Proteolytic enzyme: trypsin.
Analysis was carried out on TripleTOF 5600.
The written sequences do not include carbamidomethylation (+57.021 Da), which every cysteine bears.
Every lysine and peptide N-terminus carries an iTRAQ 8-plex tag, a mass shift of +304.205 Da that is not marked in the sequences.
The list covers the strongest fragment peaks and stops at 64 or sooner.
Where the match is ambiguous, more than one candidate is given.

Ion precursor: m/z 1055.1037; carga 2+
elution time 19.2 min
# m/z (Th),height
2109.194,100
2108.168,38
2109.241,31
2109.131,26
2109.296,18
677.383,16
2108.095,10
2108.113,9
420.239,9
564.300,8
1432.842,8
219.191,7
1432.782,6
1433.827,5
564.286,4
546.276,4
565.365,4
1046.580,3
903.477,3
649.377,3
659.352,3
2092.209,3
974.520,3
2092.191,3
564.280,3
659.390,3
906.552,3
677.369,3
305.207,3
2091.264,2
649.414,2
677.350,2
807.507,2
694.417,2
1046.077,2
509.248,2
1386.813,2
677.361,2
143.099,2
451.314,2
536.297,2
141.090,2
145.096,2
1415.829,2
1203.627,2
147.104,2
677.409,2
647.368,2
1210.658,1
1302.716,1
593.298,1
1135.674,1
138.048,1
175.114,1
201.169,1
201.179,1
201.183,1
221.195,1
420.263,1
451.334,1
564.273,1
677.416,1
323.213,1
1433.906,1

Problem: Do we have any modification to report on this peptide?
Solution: None to report.

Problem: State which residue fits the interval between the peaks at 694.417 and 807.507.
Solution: For a gap of 113.090, the match is leucine or isoleucine (L/I), with residue mass 113.084.

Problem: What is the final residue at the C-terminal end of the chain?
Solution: Lysine (K)

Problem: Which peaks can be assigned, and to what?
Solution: y1 +K (451.314) | y2 +N (565.365) | y3 +E (694.417) | y4 +I (807.507) | y5 +V (906.552) | y8 +GTA (1135.674) | y11 +PEA (1432.782) | b1 +D (420.239) | b3 +GS (564.286) | b4 +I (677.383) | b6 +PE (903.477) | b7 +A (974.520) | b10 +GTA (1203.627) | b11 +V (1302.716) | b3-H2O (546.276) | a3 (536.297) | precursor-H2O^2 (1046.077) | precursor-NH3^2 (1046.580)

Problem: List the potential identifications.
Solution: DGSIPEAGTAVIENK
Reliability: 99%

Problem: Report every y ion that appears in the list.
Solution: y1, y2, y3, y4, y5, y8 and y11.